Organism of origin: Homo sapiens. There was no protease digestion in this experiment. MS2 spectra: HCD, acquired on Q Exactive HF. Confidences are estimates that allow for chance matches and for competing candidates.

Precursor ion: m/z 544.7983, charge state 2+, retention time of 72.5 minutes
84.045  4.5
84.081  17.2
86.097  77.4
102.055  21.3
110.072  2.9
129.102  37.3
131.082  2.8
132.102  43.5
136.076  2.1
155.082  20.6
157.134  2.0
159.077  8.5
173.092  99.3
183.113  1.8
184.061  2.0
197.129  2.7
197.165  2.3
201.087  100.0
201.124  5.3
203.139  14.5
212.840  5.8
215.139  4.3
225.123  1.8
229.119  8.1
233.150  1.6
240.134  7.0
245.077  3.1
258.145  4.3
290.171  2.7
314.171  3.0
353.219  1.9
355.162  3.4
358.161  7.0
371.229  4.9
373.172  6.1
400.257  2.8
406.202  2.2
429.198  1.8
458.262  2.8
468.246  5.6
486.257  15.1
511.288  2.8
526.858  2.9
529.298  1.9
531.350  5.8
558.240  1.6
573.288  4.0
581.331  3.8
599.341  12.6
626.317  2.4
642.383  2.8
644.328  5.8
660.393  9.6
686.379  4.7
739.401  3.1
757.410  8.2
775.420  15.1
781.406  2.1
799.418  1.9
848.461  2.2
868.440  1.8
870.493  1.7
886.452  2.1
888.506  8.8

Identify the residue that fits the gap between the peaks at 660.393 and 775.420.
The residue matching the gap of 115.027 is aspartate (D), residue mass 115.027.

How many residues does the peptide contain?
It contains 10 residues.

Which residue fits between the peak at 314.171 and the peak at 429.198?
The spacing of 115.027 matches aspartate (D), whose residue mass is 115.027.

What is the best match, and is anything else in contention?
AELDEKISAL [very high]

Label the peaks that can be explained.
84.05 [immonium E-H2O], 84.08 [immonium K-NH3], 86.10 [immonium L/I], 102.06 [immonium E], 131.08 [internal SA-CO], 132.10 [y1], 159.08 [internal SA], 173.09 [a2], 183.11 [internal IS-H2O], 201.09 [b2], 201.12 [internal IS], 203.14 [y2], 229.12 [internal LD], 240.13 [internal EK-H2O], 245.08 [internal DE], 258.15 [internal EK], 290.17 [y3], 314.17 [b3], 353.22 [internal EKI-H2O], 355.16 [internal DEK-H2O], 358.16 [internal ELD], 371.23 [internal EKI], 373.17 [internal DEK], 400.26 [internal KISA], 429.20 [b4], 458.26 [internal EKIS], 486.26 [internal LDEK], 531.35 [y5], 558.24 [b5], 642.38 [y6-H2O], 660.39 [y6], 757.41 [y7-H2O], 775.42 [y7], 781.41 [b7-H2O], 799.42 [b7], 868.44 [b8-H2O], 870.49 [y8-H2O], 886.45 [b8], 888.51 [y8]